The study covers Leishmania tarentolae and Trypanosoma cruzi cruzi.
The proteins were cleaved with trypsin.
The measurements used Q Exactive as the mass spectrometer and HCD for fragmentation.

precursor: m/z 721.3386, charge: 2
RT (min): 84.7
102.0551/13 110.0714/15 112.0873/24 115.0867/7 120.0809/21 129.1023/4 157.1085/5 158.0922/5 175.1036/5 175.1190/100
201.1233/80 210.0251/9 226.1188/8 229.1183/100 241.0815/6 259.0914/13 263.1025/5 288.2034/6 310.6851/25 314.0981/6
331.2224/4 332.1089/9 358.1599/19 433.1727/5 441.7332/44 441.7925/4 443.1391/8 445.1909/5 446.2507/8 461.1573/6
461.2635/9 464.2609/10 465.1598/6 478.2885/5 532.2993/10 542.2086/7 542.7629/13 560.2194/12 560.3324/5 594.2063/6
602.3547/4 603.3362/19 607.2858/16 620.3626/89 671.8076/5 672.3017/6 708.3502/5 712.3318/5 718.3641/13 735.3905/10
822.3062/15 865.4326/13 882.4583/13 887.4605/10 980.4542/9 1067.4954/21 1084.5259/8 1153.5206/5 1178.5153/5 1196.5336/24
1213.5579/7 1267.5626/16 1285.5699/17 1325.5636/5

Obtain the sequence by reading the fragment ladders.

The precursor sits at m/z 721.3386 with charge 2+, so the neutral mass is 1440.663 Da.

With water plus a proton (19.018) as the starting point, the y ladder from the C-terminus reads:
y1 175.1190: +156.1012 = R
y2 331.2224: +156.1034 = R
y3 478.2885: +147.0661 = F
y5 620.3626: +142.0741 = a mass that would fit A + A
y6 735.3905: +115.0279 = D
y7 882.4583: +147.0678 = F
y9 1084.5259: +202.0676 = a gap, perhaps A + M, or D + S
y10 1213.5579: +129.0320 = E
Mass difference, last y ion to MH+: 228.11 = a gap, perhaps D + L/I, or E + V, or M + P

b ions, from the N-terminus, starting at a proton (1.007):
b2 229.1183: +228.1110 = a gap, perhaps D + L/I, or E + V, or M + P
b3 358.1599: +129.0416 = E
b4 445.1909: +87.0310 = S
b5 560.2194: +115.0285 = D
b 1267.5626: +707.3432 = a gap (residues unknown)
From the last b ion to the whole peptide (MH+, less water): 156.10 = R

Combined: {228.1110}ESDFD{142.0741}FRR. These steps give only the mass of each gap.

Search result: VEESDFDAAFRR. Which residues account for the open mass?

Gap 228.1110 -> VE (228.111)
Gap 142.0741 -> AA (142.074)
The peptide's calculated mass is 1440.663 Da.

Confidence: secure
Annotation: {"102.0551": "imm(E)", "112.0873": "imm(R-NH3)", "120.0809": "imm(F)", "157.1085": "y1-H2O", "158.0922": "y1-NH3", "175.1190": "y1", "201.1233": "a2", "229.1183": "b2", "241.0815": "internal EE-H2O", "259.0914": "internal EE", "263.1025": "internal DF", "314.0981": "internal ESD-H2O", "331.2224": "y2", "332.1089": "internal ESD", "358.1599": "b3", "441.7332": "y7^2", "445.1909": "b4", "446.2507": "internal AAFR", "461.2635": "y3-NH3", "465.1598": "internal SDFD", "478.2885": "y3", "532.2993": "y4-NH3", "542.2086": "b5-H2O", "542.7629": "y9^2", "560.2194": "b5", "603.3362": "y5-NH3", "607.2858": "y10^2", "620.3626": "y5", "671.8076": "y11^2", "712.3318": "prec-H2O^2", "718.3641": "y6-NH3", "735.3905": "y6", "865.4326": "y7-NH3", "882.4583": "y7", "980.4542": "y8-NH3", "1067.4954": "y9-NH3", "1084.5259": "y9", "1196.5336": "y10-NH3", "1213.5579": "y10", "1267.5626": "b11", "1325.5636": "y11-NH3"}